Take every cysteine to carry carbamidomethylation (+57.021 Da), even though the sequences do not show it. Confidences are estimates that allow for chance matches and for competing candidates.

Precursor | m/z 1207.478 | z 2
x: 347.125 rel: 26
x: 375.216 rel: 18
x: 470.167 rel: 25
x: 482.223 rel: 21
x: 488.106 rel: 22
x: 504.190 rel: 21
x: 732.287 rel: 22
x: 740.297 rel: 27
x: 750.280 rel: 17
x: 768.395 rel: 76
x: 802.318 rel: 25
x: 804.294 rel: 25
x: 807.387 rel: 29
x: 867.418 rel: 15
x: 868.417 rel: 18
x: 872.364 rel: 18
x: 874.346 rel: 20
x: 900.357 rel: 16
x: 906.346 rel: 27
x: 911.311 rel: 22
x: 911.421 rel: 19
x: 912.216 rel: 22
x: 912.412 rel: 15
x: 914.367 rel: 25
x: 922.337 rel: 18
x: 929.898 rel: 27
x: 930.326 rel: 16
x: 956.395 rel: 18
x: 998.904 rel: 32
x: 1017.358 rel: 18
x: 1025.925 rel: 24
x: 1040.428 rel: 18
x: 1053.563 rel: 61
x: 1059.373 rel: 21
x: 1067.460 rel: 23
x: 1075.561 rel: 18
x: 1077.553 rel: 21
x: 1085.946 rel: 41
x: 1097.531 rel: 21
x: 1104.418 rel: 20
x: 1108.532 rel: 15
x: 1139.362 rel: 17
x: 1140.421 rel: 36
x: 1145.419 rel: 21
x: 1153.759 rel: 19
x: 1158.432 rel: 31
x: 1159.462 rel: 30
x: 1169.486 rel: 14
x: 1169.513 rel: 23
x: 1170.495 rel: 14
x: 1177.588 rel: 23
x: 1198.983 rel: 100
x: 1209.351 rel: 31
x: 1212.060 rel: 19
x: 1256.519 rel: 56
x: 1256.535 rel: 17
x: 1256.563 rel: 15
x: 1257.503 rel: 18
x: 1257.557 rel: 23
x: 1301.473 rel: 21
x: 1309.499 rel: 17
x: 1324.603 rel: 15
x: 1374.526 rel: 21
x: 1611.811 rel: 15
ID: unidentified
Measured neutral mass: 2412.941 Da

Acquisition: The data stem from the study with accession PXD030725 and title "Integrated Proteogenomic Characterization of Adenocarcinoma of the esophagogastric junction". The sample derives from Homo sapiens. Recorded for this sample: material: esophagogastric junction tissue. Digest: trypsin. Spectra from autoflex.